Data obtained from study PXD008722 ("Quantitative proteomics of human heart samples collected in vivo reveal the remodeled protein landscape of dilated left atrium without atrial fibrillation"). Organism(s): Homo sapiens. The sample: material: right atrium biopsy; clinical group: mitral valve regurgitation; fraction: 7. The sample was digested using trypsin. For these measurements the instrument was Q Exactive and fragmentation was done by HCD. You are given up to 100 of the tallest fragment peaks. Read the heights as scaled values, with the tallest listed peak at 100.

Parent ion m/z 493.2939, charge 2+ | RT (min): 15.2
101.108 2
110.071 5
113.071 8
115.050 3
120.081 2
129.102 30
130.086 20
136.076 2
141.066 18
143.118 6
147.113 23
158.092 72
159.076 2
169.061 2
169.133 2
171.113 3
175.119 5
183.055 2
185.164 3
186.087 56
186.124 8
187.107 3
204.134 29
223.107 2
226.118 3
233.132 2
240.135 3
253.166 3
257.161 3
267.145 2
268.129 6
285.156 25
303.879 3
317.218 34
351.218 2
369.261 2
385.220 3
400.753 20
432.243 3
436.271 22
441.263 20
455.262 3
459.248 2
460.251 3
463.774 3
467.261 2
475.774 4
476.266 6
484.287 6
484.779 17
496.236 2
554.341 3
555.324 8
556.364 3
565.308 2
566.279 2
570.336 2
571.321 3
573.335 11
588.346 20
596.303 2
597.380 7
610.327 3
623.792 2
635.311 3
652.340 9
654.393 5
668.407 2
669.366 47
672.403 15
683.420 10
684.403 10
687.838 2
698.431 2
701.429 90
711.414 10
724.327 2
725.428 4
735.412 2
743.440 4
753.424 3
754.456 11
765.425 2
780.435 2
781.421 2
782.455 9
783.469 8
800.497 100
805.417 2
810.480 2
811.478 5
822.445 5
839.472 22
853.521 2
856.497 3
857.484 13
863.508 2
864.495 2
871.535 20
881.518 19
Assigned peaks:
101.108 → imm(K)
129.102 → y1-H2O
130.086 → y1-NH3
143.118 → internal AV-CO
147.113 → y1
158.092 → a2
169.061 → b2-NH3
171.113 → internal AV
186.087 → b2
186.124 → y2-H2O
187.107 → y2-NH3
204.134 → y2
257.161 → a3
267.145 → b3-H2O
268.129 → b3-NH3
285.156 → b3
317.218 → y3
351.218 → y6(2+)
369.261 → internal VIR
385.220 → internal IRD
400.753 → y7(2+)
432.243 → y4
436.271 → y8(2+)
484.287 → precursor-H2O(2+)
484.779 → precursor-NH3(2+)
554.341 → b5
570.336 → y5-H2O
571.321 → y5-NH3
588.346 → y5
652.340 → b6-NH3
669.366 → b6
683.420 → y6-H2O
684.403 → y6-NH3
701.429 → y6
754.456 → a7
765.425 → b7-NH3
782.455 → b7
783.469 → y7-NH3
800.497 → y7
811.478 → a8
822.445 → b8-NH3
839.472 → b8
853.521 → y8-H2O
871.535 → y8
Top hit: NAVIRDLGK, 99%
Monoisotopic mass: 984.5716 Da | Precursor error: +1.6 ppm | Intensity explained: 76% | Protein: Myopalladin (MYPN, Q86TC9) | Protein positions: 881-889